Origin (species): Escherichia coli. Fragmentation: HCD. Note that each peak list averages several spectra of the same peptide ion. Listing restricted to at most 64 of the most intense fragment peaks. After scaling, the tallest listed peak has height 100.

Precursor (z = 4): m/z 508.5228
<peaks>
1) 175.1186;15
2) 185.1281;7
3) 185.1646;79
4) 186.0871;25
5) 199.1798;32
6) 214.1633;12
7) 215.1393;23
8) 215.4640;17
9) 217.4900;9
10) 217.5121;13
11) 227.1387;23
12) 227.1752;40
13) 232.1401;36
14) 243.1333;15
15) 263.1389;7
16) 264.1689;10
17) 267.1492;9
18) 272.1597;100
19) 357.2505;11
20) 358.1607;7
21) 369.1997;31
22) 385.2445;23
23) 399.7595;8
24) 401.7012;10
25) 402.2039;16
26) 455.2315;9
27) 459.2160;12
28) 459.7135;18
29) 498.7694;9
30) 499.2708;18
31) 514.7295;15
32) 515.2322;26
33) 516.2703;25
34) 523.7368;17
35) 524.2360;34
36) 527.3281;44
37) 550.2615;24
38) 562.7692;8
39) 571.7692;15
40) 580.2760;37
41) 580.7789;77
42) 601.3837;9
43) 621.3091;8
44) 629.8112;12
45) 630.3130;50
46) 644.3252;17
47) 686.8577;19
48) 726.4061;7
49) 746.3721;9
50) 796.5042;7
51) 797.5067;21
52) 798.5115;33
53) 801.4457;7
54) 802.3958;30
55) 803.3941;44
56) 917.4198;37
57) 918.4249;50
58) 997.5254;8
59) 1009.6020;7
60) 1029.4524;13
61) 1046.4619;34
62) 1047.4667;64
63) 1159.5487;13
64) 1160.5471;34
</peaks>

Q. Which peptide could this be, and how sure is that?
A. M(ox)IKSALLVLEDGTQFHGR
Probability: 99%

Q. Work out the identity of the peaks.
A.
ion	m/z
internal-SAL	272.1597
y8	917.4198
y10++	580.2760
y2	232.1401
y9	1046.4619
y3	369.1997
y7	802.3958
y4	516.2703
internal-SALL	385.2445
y9++	523.7368
y5	644.3252
y10-NH3++	571.7692
y9-H2O++	514.7295
y1	175.1186
y10	1159.5487
y8++	459.2160
y11++	629.8112
y7++	401.7012
internal-LED	358.1607

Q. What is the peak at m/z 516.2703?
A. That's y4 at m/z 516.2703, in other words the last 4 residues (FHGR), charge 1+.

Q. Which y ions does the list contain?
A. y1, y2, y3, y4, y5, y7, y8, y9, y10 and y11.

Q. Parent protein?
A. Carbamoyl phosphate synthase small chain (carA, P0A6F1), residues 1 to 18.